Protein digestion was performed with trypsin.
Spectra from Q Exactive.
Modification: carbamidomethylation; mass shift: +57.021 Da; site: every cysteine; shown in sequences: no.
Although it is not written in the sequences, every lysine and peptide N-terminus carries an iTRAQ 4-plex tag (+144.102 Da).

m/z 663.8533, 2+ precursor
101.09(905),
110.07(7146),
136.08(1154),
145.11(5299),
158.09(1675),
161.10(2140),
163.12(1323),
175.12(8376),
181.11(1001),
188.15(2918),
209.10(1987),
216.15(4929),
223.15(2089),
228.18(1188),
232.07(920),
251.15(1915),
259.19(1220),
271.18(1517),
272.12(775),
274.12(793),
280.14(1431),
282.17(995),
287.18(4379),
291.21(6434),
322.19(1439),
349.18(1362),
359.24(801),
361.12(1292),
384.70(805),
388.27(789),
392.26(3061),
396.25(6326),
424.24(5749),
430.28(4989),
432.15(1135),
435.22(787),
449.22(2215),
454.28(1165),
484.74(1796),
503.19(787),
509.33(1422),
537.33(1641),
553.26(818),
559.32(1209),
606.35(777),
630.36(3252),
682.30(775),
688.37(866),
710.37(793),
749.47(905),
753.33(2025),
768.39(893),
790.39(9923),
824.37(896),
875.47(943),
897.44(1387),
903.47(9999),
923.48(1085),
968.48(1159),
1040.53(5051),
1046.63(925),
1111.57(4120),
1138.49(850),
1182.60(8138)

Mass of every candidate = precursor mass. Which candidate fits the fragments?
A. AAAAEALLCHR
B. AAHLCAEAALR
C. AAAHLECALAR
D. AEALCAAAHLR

Candidate B.

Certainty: 99%
Labelled peaks: 110.07 = imm(H), 145.11 = cleaved tag, 158.09 = y1-NH3, 175.12 = y1, 181.11 = int. AH-CO, 188.15 = a1, 209.10 = int. AH, 216.15 = b1, 223.15 = int. HL-CO, 232.07 = int. CA, 251.15 = int. HL, 259.19 = a2, 271.18 = y2-NH3, 272.12 = int. AEA, 274.12 = int. LC, 287.18 = b2, 322.19 = int. AHL, 349.18 = b5^2+, 359.24 = y3, 361.12 = int. CAE, 384.70 = b6^2+, 396.25 = a3, 424.24 = b3, 430.28 = y4, 432.15 = int. CAEA, 449.22 = b7^2+, 484.74 = b8^2+, 509.33 = a4, 537.33 = b4, 559.32 = y5, 630.36 = y6, 768.39 = b6, 790.39 = y7, 897.44 = b7, 903.47 = y8, 968.48 = b8, 1040.53 = y9, 1111.57 = y10